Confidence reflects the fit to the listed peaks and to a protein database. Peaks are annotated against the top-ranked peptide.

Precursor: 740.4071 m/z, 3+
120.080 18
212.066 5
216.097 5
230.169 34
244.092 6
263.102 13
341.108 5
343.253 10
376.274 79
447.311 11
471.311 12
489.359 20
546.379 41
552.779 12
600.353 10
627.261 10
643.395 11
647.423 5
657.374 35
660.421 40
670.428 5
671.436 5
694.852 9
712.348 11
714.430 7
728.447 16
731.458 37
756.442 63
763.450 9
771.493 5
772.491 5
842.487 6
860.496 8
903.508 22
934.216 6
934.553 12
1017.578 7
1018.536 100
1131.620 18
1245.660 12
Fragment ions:
376.27  y1 +K(tmt)
489.36  y2 +I
546.38  y3 +G
660.42  y4 +N
731.46  y5 +A
860.50  y6 +E
343.25  b1 +(tmt)-I
471.31  b2 +Q
600.35  b3 +E
657.37  b4 +G
756.44  b5 +V
903.51  b6 +F
1018.54  b7 +D
1131.62  b8 +I
1245.66  b9 +N
643.40  y4-NH3
714.43  y5-NH3
842.49  y6-H2O
728.45  a5
216.10  internal NE-CO
244.09  internal NE
263.10  internal FD
120.08  imm. F
230.17  tag ion
Top hit: (tmt)-IQEGVFDINNEANGIK(tmt)
Confidence: near certain
Molecular formula: C92[13C]8H161N23[15N]2O31
Precursor mass error: -0.2 ppm
Order taken from the database: none

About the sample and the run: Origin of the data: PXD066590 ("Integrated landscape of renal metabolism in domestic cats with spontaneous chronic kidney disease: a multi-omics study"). The sample derives from Felis catus. Recorded for this sample: material: kidney cortex. The proteins were cleaved with trypsin. MS instrument: Orbitrap Fusion Lumos.